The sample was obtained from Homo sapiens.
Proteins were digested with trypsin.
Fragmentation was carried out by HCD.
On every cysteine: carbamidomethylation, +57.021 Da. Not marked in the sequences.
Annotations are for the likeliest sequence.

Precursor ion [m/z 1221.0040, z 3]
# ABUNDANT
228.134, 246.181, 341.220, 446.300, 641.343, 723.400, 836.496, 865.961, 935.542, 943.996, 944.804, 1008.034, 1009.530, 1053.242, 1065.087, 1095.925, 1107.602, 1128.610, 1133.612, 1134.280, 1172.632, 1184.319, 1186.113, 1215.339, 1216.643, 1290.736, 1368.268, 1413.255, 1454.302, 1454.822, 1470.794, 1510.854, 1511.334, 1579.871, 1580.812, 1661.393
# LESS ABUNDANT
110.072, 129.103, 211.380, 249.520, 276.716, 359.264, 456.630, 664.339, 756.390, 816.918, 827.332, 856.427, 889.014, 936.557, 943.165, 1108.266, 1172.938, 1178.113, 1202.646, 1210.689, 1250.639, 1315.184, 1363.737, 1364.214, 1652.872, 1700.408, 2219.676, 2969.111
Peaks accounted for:
* 228.134 = b2
* 1186.113 = b21^2
* 943.996 = b17^2
* 1215.339 = precursor-NH3^3
* 1290.736 = y11
* 641.343 = b5
* 723.400 = y6
* 1008.034 = b18^2
* 341.220 = b3
* 1107.602 = y29^3
* 1413.255 = b25^2
* 865.961 = b15^2
* 246.181 = y2
* 446.300 = y4
* 935.542 = y8
* 1510.854 = y27^2
* 836.496 = y7
* 1128.610 = b20^2
* 1363.737 = b24^2
* 129.103 = y1-H2O
* 856.427 = b7
* 359.264 = y3
* 110.072 = imm H
Best candidate: INIYHNTASNTFRVVGVKLQDQQVVINYSIVK, strong
Elemental formula: C165H266N46O48 | Calculated monoisotopic mass: 3659.9788 Da | Share of listed intensity explained: 49% | Backbone bonds with an ion: 15 of 31 | Organism: Homo sapiens | Precursor neutral mass: 3659.990 Da | Residues the ladder does not order: I1-N2, Y4-H5, N6-T7, A8-V15, G16-V17, L19-Q20, Q22-V24, N27-Y28, V31-K32